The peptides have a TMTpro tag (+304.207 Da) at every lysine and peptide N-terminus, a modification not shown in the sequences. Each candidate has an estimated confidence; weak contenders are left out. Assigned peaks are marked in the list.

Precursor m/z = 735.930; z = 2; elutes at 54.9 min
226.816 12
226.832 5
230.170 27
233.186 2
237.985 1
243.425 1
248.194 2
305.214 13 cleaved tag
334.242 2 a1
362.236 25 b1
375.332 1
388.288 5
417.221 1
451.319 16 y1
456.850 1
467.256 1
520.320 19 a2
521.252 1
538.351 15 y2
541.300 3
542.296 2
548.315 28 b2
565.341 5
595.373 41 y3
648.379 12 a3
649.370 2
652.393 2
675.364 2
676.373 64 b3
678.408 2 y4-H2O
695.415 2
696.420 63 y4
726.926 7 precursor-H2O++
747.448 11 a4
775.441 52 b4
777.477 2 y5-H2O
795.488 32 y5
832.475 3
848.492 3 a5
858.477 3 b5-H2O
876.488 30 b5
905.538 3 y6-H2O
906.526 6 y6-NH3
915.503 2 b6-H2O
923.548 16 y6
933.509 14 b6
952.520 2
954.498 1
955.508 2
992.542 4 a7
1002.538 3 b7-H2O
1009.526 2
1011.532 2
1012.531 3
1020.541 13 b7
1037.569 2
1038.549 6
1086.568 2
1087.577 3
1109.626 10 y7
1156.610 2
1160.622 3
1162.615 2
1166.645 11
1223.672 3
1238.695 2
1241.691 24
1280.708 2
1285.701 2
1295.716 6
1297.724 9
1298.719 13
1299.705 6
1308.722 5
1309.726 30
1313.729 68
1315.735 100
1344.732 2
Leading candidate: GWQVTGSK
Match probability: 99%
Lower-ranked matches: none found
PTMs: only the fixed ones
Chemical formula: C54[13C]14H109N13[15N]4O18
Bond coverage: 7 of 7
Residues whose order the peaks leave open: none

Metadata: Proteolysis was carried out with trypsin. Spectrometer: Orbitrap Fusion Lumos.